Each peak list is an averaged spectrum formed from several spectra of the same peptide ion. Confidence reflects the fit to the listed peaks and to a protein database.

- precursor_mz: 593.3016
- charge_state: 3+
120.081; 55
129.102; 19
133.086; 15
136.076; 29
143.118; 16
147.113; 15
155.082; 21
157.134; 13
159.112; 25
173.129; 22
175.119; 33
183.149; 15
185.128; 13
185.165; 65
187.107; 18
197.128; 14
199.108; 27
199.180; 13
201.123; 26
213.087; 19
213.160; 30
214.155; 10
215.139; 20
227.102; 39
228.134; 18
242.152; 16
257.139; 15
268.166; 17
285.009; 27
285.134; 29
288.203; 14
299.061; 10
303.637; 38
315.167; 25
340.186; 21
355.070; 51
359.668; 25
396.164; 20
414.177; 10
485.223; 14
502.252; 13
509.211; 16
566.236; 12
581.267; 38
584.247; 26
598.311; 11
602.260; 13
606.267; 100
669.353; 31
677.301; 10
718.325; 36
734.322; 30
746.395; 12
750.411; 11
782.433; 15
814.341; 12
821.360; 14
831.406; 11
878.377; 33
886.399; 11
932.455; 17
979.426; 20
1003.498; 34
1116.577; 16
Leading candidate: LVFATGPLTGSGAPC[Carbamidomethyl]SSR (confidence 99%)
Modifications: carbamidomethylation on C15
Elemental formula: C76H124N22O25S
Monoisotopic mass: 1776.8829 Da
Matched intensity: 32%
Source protein: Uncharacterized oxidoreductase YdhV (ydhV, P76192)
Position in protein: 58-75
Organism: Escherichia coli
Stretches of unproven order: L1-V2, F3-L8, C15-S17
Peaks accounted for:
ion	m/z
y5	606.267
a2	185.165
Imm-F	120.081
y5++	303.637
y9	878.377
y1	175.119
y7	734.322
b2	213.160
y10	979.426
internal-GPL	268.166
y4	509.211
y8	821.360
y6	677.301

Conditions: Sample: Escherichia coli. Fragmentation: HCD.